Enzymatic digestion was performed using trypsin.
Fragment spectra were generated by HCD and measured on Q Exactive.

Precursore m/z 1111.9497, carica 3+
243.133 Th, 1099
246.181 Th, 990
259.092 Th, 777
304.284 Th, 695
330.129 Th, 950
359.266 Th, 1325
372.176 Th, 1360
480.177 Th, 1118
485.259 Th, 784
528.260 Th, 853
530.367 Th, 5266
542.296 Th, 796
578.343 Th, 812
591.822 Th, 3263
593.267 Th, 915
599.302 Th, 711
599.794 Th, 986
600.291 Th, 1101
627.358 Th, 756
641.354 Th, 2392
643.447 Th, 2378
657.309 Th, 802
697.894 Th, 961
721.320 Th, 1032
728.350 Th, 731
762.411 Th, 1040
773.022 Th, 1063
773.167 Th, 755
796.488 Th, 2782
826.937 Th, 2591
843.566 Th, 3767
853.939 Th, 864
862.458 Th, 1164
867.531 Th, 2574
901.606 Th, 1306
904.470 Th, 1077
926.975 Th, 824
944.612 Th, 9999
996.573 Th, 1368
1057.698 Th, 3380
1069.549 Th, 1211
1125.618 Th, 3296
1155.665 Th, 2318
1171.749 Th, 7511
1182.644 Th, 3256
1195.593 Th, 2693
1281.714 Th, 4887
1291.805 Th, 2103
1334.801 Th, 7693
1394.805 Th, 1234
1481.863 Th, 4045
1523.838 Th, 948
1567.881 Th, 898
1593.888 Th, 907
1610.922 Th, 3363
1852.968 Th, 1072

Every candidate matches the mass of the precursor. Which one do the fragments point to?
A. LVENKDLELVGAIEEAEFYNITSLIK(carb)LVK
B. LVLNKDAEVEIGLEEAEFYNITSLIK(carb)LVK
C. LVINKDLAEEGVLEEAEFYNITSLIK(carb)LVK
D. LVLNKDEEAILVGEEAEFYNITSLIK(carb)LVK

(C)
How many b and y ions does each candidate match? 22 for A, 22 for B, 28 for C and 21 for D.

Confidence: good
Peak identities: 243.133 (internal-LE); 246.181 (y(2)); 259.092 (internal-EE); 330.129 (internal-AEE); 359.266 (y(3)); 372.176 (internal-LEE); 530.367 (y(4)); 591.822 (b(11)^2+); 641.354 (b(12)^2+); 643.447 (y(5)); 697.894 (b(13)^2+); 762.411 (b(14)^2+); 796.488 (b(7)); 826.937 (b(15)^2+); 843.566 (y(7)); 853.939 (b(16)-NH3^2+); 862.458 (b(16)^2+); 867.531 (b(8)); 926.975 (b(17)^2+); 944.612 (y(8)); 996.573 (b(9)); 1057.698 (y(9)); 1125.618 (b(10)); 1171.749 (y(10)); 1182.644 (b(11)); 1195.593 (b(21)^2+); 1281.714 (b(12)); 1334.801 (y(11)); 1394.805 (b(13)); 1481.863 (y(12)); 1523.838 (b(14)); 1593.888 (y(13)-NH3); 1610.922 (y(13)); 1852.968 (b(17))